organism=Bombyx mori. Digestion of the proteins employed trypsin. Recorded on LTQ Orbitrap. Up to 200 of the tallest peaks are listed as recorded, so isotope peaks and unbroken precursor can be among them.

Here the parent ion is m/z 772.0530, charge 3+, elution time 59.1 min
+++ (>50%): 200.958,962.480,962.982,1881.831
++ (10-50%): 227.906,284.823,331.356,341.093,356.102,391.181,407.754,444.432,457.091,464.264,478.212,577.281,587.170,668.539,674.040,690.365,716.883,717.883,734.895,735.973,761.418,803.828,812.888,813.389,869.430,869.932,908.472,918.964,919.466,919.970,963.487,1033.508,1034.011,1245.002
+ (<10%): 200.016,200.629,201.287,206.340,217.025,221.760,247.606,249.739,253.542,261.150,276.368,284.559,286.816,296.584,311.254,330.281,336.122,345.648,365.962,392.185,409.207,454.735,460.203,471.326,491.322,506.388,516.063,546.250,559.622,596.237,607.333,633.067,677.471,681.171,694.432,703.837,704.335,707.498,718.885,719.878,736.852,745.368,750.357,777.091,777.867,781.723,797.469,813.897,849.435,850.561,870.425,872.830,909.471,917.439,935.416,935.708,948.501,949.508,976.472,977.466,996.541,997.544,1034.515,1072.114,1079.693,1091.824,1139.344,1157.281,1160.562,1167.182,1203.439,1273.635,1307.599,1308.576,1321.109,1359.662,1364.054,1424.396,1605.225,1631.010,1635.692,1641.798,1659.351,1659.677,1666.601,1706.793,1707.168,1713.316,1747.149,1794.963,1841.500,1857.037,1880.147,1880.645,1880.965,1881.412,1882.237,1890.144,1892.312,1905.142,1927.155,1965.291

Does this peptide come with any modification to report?
Yes. Modification entry: deamidation on Q7 and deamidation on Q12.

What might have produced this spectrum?
TFLSTAQ[+0.9840]VVDDQ[+0.9840]VFAIVSDEK
Confidence in the match: probable

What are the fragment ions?
y3+: 391.181
y4+: 478.212
y5+: 577.281
y6+: 690.365
y8+: 908.472
y8++: 454.735
y19++: 1033.508
b7+: 750.357
b8+: 849.435
b9+: 948.501
b12+: 1307.599
y4-H2O+: 460.203
y3+ M+1: 392.185
y8+ M+1: 909.471
b9+ M+1: 949.508
y19++ M+1: 1034.011
y19++ M+2: 1034.515

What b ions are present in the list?
b7, b8, b9 and b12.